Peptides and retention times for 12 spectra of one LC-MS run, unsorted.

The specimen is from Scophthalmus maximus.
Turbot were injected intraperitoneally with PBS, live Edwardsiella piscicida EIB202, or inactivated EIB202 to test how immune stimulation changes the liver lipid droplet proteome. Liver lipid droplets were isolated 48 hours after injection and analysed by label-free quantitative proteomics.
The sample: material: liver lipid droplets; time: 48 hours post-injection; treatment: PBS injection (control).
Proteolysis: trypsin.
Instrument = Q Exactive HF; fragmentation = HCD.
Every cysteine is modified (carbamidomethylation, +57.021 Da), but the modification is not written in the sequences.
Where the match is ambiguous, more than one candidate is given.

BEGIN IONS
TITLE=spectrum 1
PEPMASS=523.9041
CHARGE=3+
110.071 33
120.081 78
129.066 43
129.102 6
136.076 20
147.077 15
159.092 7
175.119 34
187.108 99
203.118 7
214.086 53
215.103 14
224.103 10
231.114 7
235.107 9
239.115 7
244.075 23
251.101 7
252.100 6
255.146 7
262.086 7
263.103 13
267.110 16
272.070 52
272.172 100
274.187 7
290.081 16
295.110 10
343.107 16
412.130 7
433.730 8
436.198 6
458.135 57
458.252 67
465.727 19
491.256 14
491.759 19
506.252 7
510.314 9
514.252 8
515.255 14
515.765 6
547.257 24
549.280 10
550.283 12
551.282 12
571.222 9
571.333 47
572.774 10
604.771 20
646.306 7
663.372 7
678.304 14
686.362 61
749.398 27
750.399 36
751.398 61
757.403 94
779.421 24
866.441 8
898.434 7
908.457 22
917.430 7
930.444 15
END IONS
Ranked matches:
* DVFDYGTM[Oxidation]DHVVR - 99%
Fragment assignments:
187.11	a_2
120.08	imm. F
175.12	y_1
110.07	imm. H
547.26	y_9++
136.08	imm. Y
604.77	y_10++
465.73	y_8++
930.44	y_8
215.10	b_2
678.30	y_11++
515.26	y_9-CH4SO++
572.77	y_10-CH4SO++
510.31	y_4
433.73	y_8-CH4SO++
866.44	y_8-CH4SO
274.19	y_2
646.31	y_11-CH4SO++
Recorded at 28.0 min

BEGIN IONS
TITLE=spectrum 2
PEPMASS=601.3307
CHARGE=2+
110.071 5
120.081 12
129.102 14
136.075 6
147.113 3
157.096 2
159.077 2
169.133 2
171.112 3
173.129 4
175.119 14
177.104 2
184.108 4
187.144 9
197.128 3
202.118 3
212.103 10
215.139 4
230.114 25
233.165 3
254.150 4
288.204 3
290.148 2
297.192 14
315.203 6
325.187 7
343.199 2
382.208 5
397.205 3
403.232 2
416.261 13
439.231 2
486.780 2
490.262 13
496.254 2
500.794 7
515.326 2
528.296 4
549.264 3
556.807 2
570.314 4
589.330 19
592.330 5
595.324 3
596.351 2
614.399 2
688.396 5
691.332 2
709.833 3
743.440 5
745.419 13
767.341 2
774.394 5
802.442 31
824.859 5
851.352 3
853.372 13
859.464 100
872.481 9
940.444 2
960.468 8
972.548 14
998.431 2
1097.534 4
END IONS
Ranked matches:
* AGTLGGGVVSIDR - 99%
Fragment assignments:
859.46	y_9
802.44	y_8
230.11	b_3
589.33	y_5
175.12	y_1
129.10	internal-GV-CO
972.55	y_10
490.26	y_4
745.42	y_7
212.10	b_3-H2O
187.14	internal-TL-CO
325.19	b_4-H2O
315.20	a_4
688.40	y_6
382.21	b_5-H2O
592.33	parent-H2O++
528.30	y_11-H2O++
215.14	internal-TL
197.13	internal-TL-H2O
595.32	b_8-H2O
171.11	internal-LG
202.12	a_3
439.23	b_6-H2O
157.10	internal-GV
290.15	y_2
403.23	y_3
486.78	y_10++
496.25	b_7-H2O
159.08	internal-GT
343.20	b_4
556.81	y_12-H2O++
Recorded at 27.7 min

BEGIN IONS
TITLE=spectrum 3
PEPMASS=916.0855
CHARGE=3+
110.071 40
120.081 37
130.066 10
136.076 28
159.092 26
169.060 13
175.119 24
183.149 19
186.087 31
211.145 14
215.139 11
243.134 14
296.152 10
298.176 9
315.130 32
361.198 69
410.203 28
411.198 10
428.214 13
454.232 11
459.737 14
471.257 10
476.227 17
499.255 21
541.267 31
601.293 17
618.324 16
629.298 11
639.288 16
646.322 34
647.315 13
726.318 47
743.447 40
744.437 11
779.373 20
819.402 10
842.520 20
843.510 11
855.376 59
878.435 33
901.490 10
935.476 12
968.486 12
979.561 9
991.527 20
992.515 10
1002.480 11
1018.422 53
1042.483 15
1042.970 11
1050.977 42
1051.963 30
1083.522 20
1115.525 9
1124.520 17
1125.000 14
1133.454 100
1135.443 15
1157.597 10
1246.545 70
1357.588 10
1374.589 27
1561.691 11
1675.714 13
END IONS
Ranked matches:
* GQELAFPLSQDWQIDYESYDWR - 99%
Fragment assignments:
1133.45	y_8
1246.55	y_9
361.20	y_2
855.38	y_6
1018.42	y_7
726.32	y_5
1050.98	y_16++
120.08	imm. F
646.32	b_6
315.13	b_3
186.09	b_2
136.08	imm. Y
410.20	b_4-H2O
1374.59	y_10
159.09	imm. W
175.12	y_1
499.26	b_5
183.15	internal-PL-CO
476.23	y_3
1124.52	y_17++
618.32	a_6
639.29	y_4
211.15	internal-PL
243.13	internal-EL
169.06	b_2-NH3
428.21	b_4
1675.71	y_12
215.14	internal-EL-CO
629.30	b_6-NH3
1357.59	y_10-NH3
471.26	a_5
298.18	internal-PLS
Recorded at 78.2 min

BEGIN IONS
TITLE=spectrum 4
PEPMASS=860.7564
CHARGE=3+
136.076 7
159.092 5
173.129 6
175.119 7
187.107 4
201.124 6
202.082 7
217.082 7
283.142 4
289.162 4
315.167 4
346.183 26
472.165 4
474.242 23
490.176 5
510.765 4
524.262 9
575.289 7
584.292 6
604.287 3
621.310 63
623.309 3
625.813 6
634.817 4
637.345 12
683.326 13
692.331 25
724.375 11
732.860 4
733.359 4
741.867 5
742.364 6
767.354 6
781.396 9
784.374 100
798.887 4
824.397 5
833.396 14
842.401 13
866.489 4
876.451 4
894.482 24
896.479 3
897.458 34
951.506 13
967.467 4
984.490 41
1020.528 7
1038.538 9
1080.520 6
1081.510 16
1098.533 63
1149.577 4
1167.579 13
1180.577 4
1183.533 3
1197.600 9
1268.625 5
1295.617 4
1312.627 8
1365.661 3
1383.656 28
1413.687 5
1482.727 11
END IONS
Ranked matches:
* VTWHLSGLGSETDVNSLYFQGNR - 99%
Fragment assignments:
784.37	y_6
1098.53	y_9
621.31	y_5
984.49	y_8
897.46	y_7
1383.66	b_13
346.18	y_3
692.33	b_13++
894.48	b_8
474.24	y_4
1081.51	y_9-NH3
833.40	b_16-H2O++
683.33	b_13-H2O++
1167.58	b_11
951.51	b_9
842.40	b_16++
637.35	b_5
724.38	b_6
1482.73	b_14
1197.60	y_10
524.26	b_4
1038.54	b_10
781.40	b_7
1312.63	y_11
217.08	internal-SE
1020.53	b_10-H2O
136.08	imm. Y
575.29	b_11-H2O++
175.12	y_1
202.08	internal-NS
201.12	b_2
584.29	b_11++
625.81	b_12-H2O++
742.36	b_14++ isotope
173.13	a_2
1080.52	y_9-H2O
767.35	y_6-NH3
159.09	imm. W
1268.63	b_12
741.87	b_14++
1413.69	y_12
634.82	b_12++
510.77	b_10-H2O++
733.36	b_14-H2O++ isotope
866.49	a_8
798.89	b_15++
315.17	internal-NSL
1180.58	y_10-NH3
289.16	y_2
967.47	y_8-NH3
1149.58	b_11-H2O
732.86	b_14-H2O++
604.29	y_5-NH3
Recorded at 56.4 min

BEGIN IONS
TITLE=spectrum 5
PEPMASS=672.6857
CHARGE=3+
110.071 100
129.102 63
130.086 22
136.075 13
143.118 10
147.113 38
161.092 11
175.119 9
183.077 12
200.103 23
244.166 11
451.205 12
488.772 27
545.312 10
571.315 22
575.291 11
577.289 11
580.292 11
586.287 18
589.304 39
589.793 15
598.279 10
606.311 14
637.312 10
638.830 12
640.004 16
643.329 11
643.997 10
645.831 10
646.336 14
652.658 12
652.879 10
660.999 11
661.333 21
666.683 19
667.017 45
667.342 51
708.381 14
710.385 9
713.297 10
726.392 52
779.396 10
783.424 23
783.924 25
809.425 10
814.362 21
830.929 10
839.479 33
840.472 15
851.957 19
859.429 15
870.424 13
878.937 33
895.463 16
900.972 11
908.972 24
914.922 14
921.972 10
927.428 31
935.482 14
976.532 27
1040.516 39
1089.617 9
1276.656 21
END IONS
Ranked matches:
* AQNHFDTIIHLHTNNIK - 99%
Fragment assignments:
110.07	imm. H
129.10	y_1-H2O
726.39	y_6
667.02	parent-NH3+++
1040.52	b_9
147.11	y_1
839.48	y_7
878.94	b_15++
927.43	b_8
488.77	y_8++
976.53	y_8
783.92	y_13++ isotope
908.97	y_15++
783.42	y_13++
200.10	b_2
571.32	y_5-H2O
130.09	y_1-NH3
814.36	b_7
666.68	parent-H2O+++
851.96	y_14++
708.38	y_6-H2O
646.34	b_11++ isotope
935.48	b_16++
870.42	b_15-NH3++
183.08	b_2-NH3
451.21	b_4
580.29	b_10-H2O++
545.31	y_9++
713.30	b_6
598.28	b_5
645.83	b_11++
637.31	b_11-NH3++
1089.62	y_9
Recorded at 25.1 min

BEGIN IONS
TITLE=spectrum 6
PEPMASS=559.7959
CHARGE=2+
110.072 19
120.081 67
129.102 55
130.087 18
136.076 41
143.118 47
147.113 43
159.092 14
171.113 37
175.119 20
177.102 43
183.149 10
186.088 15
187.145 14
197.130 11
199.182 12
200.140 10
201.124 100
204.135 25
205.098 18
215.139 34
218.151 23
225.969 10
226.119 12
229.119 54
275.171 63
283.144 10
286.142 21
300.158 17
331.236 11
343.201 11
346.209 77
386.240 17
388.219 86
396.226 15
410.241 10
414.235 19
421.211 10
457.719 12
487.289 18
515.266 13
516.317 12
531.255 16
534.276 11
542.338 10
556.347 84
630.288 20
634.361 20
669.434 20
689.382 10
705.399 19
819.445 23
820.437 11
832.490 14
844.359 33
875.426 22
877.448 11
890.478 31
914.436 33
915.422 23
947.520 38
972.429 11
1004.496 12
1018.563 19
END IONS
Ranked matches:
* DLANAFVPSGK - 99%
Fragment assignments:
201.12	a_2
388.22	y_4
120.08	imm. F
129.10	y_1-H2O
229.12	b_2
147.11	y_1
890.48	y_9
204.14	y_2
819.45	y_8
634.36	y_6
705.40	y_7
130.09	y_1-NH3
487.29	y_5
300.16	b_3
Recorded at 36.4 min

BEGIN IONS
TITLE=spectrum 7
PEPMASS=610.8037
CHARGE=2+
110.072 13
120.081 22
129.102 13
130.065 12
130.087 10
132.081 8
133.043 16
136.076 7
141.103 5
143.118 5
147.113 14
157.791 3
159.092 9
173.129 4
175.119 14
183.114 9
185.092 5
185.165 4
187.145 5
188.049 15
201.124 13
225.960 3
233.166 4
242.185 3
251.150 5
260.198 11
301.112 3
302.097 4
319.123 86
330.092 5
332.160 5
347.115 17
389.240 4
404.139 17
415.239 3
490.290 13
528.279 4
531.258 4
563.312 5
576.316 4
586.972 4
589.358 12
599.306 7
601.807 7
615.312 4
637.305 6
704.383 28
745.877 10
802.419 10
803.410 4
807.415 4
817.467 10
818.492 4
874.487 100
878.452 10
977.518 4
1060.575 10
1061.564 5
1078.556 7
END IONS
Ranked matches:
* CWGLDVTELK - 99%
Fragment assignments:
874.49	y_8
319.12	a_2
704.38	y_6
347.12	b_2
404.14	b_3
133.04	a_1
147.11	y_1
201.12	internal-VT
490.29	y_4
129.10	y_1-H2O
589.36	y_5
260.20	y_2
817.47	y_7
1060.58	y_9
130.09	y_1-NH3
159.09	imm. W
183.11	internal-VT-H2O
601.81	parent-H2O++
389.24	y_3
173.13	internal-VT-CO
242.19	y_2-H2O
Recorded at 51.1 min

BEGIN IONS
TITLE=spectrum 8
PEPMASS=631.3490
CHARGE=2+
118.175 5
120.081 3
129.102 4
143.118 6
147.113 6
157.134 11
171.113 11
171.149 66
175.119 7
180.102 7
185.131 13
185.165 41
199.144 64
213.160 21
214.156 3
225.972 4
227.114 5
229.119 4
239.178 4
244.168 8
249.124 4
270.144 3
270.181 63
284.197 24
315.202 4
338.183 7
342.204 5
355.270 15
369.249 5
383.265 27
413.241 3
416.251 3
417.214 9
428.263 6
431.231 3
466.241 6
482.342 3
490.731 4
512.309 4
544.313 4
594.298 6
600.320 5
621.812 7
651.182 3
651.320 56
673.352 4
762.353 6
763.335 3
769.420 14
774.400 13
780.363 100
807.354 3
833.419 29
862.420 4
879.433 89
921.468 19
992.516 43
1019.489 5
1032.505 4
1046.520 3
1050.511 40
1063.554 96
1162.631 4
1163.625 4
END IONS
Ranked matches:
* VVALVEGQQYR - 99%
Fragment assignments:
780.36	y_6
1063.55	y_9
879.43	y_7
171.15	a_2
199.14	b_2
270.18	b_3
651.32	y_5
992.52	y_8
185.17	internal-LV-CO
383.27	b_4
284.20	internal-VAL
213.16	internal-LV
355.27	a_4
171.11	internal-VA
175.12	y_1
338.18	y_2
466.24	y_3
143.12	internal-VA-CO
594.30	y_4
762.35	y_6-H2O
342.20	internal-LVE
1163.63	y_10 isotope
229.12	internal-VE
1162.63	y_10
763.34	y_6-NH3
1046.52	y_9-NH3
413.24	internal-ALVE
Recorded at 23.7 min

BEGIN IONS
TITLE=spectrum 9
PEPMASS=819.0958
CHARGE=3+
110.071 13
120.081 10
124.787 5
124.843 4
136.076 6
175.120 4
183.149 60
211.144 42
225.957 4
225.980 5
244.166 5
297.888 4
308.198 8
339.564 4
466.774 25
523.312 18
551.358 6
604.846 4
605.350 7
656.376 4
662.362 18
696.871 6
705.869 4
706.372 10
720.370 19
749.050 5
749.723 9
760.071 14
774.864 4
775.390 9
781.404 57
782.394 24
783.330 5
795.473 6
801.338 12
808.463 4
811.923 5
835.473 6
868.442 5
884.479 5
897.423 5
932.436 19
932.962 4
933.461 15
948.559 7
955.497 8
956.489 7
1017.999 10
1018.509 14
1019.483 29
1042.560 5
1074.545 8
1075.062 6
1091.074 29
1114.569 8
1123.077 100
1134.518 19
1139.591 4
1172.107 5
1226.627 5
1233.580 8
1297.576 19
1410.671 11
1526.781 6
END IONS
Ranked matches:
* LPPLGLAVFHLYDSPDSPM[Oxidation]TLR - 99%
Fragment assignments:
1123.08	y_20++
183.15	a_2
781.40	y_21+++
211.14	b_2
1091.07	y_20-CH4SO++
1019.48	y_9
1297.58	y_11
720.37	y_6
932.44	y_8
1134.52	y_10
523.31	b_10++
1018.51	y_18++ isotope
110.07	imm. H
1410.67	y_12
120.08	imm. F
1018.00	y_18++
1074.55	y_19++
1233.58	y_11-CH4SO
1114.57	y_20-NH3++
308.20	b_3
136.08	imm. Y
551.36	internal-PLGLAV
868.44	b_16++
897.42	y_15++
749.05	y_20+++
932.96	y_16++
175.12	y_1
656.38	y_6-CH4SO
Recorded at 76.0 min

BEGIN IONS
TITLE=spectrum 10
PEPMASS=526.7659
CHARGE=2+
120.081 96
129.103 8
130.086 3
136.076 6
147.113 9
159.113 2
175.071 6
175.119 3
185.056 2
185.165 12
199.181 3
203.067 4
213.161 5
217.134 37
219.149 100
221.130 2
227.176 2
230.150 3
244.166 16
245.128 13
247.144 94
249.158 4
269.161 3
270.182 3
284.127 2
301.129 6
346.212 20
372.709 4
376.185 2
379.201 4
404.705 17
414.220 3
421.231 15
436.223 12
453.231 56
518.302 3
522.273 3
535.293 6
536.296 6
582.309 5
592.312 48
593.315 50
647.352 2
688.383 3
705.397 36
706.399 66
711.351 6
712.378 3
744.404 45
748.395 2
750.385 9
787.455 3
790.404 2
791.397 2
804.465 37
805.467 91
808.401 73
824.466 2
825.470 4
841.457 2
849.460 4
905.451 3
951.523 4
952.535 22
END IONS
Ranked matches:
* FPPELM[Oxidation]FR - 98%
Fragment assignments:
120.08	imm. F
808.40	y_6
453.23	y_7++
744.40	y_6-CH4SO
217.13	a_2
404.71	y_6++
421.23	y_7-CH4SO++
245.13	b_2
711.35	y_5
582.31	y_4
372.71	y_6-CH4SO++
175.12	y_1
905.45	y_7
841.46	y_7-CH4SO
647.35	y_5-CH4SO
Recorded at 47.0 min

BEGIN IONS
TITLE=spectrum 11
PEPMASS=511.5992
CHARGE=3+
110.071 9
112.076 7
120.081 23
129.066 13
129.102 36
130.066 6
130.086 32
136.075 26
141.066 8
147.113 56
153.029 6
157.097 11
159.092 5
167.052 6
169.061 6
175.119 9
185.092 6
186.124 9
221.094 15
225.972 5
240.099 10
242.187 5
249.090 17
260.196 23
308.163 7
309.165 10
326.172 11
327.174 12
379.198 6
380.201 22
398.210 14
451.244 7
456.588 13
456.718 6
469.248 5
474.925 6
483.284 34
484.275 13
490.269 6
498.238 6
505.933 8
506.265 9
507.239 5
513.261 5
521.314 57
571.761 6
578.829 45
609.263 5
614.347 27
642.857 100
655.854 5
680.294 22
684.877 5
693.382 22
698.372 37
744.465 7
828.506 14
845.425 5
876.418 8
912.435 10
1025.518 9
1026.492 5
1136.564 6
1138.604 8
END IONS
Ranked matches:
* M[Oxidation]TGADGRPPNFLLK - 99%
Fragment assignments:
642.86	y_12++
521.31	y_9++
147.11	y_1
578.83	y_10++
129.10	y_1-H2O
130.09	y_1-NH3
614.35	y_11++
260.20	y_2
120.08	imm. F
693.38	y_13++
249.09	b_2
221.09	a_2
828.51	y_7
129.07	internal-GA
185.09	b_2-CH4SO
571.76	b_11-H2O++
490.27	parent-CH4SO+++
242.19	y_2-H2O
Recorded at 28.1 min

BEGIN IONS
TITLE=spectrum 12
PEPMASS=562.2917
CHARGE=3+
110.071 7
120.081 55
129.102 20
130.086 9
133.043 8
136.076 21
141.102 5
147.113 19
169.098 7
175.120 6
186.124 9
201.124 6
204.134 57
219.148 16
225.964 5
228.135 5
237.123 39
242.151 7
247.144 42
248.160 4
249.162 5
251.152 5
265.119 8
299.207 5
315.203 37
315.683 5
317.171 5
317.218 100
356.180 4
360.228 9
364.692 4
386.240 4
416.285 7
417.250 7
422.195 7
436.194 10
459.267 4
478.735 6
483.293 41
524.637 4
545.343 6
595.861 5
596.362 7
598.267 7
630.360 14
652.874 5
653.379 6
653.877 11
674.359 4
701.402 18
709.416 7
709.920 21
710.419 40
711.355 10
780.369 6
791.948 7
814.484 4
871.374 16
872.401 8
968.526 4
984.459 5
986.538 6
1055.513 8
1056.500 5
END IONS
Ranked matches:
* VM[Oxidation]VHDLCLAFPAPAK - 99%
Fragment assignments:
120.08	imm. F
483.29	y_5
315.20	y_3
129.10	y_1-H2O
147.11	y_1
701.40	y_7
871.37	b_7
630.36	y_6
436.19	b_7++
711.36	b_6
130.09	y_1-NH3
1055.51	b_9
133.04	imm. C(cam)
110.07	imm. H
242.15	y_5++
598.27	b_5
201.12	y_2-NH3
984.46	b_8
315.68	y_6++
386.24	y_4
356.18	b_6++
814.48	y_8
Recorded at 46.9 min